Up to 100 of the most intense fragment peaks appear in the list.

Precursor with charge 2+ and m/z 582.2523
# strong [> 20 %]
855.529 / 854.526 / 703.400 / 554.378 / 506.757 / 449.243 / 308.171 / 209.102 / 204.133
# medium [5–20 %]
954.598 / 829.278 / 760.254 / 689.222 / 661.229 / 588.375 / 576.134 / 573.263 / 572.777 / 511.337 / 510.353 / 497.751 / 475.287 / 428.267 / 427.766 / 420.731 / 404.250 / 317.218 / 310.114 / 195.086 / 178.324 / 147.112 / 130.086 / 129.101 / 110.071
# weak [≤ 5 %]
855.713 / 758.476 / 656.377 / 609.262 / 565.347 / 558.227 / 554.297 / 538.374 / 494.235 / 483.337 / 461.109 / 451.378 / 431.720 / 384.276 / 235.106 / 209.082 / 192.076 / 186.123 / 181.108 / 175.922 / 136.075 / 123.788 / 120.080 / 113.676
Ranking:
1. C[Trioxidation]DGHDLASLGK (prob. 90%)
Molecular formula: C45H74N14O20S
Error: -2.1 ppm
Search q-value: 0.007
Precursor neutral mass: 1162.490 Da
Labelled peaks:
110.07,immonium H
129.10,y1-18
130.09,y1-17
147.11,y1
186.12,y2-18
204.13,y2
310.11,int. DGH
317.22,y3
404.25,y4
420.73,y8^2
449.24,y9^2
461.11,b4
475.29,y5
497.75,y10-18^2
506.76,y10^2
576.13,b5
588.38,y6
661.23,a6
689.22,b6
703.40,y7
760.25,b7
829.28,b8-18

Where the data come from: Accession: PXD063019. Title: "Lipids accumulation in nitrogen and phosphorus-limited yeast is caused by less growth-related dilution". The study's record names Yarrowia lipolytica and Rhodotorula toruloides. Experimental condition: strain: IFO0880; material: cells; method: label-free data-dependent acquisition, Orbitrap Fusion Lumos. Digestion protease: trypsin. MS/MS fragmentation: HCD.